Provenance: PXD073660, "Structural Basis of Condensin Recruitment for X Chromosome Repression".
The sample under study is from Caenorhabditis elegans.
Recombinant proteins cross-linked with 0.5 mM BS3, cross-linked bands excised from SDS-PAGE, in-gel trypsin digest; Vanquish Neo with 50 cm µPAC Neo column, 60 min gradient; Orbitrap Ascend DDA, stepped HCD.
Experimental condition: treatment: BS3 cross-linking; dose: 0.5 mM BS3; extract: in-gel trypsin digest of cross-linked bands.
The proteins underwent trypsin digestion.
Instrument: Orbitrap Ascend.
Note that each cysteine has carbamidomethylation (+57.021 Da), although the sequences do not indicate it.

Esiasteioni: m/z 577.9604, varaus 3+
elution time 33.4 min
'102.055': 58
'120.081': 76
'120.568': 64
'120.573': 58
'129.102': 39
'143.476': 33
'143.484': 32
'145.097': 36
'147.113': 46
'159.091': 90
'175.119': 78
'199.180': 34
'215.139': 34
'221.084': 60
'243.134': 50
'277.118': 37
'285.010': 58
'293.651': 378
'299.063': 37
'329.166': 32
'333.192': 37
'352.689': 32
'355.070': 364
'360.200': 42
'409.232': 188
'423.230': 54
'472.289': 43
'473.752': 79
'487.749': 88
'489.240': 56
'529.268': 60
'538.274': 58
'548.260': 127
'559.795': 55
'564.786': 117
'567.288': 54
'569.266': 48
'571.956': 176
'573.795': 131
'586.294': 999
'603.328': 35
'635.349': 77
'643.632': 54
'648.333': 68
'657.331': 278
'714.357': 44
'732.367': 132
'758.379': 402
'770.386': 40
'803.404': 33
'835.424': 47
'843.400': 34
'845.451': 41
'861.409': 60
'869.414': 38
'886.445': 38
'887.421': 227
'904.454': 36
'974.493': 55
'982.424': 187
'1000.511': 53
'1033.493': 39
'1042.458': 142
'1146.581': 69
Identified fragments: 175.12 y1 | 360.20 y3 | 489.24 y4 | 586.29 y5 | 293.65 y5(2+) | 657.33 y6 | 329.17 y6(2+) | 758.38 y7 | 887.42 y8 | 1000.51 y9 | 603.33 b4 | 732.37 b5 | 845.45 b6 | 423.23 b6(2+) | 974.49 b7 | 487.75 b7(2+) | 538.27 b8(2+) | 1146.58 b9 | 573.80 b9(2+) | 569.27 y5-NH3 | 869.41 y8-H2O | 714.36 b5-H2O | 529.27 b8-H2O(2+) | 564.79 b9-H2O(2+) | 571.96 p-H2O(3+) | 215.14 int EI-CO | 243.13 int EI | 277.12 int FE | 102.06 E immonium | 120.08 F immonium
Rank 1: [Acetyl]-REKFEIETAPENAR
Chance of being right: 0.60
Runners-up: REK[Acetyl]FEIETAPENAR 0.10
Positional isomers that this scan does not fully resolve.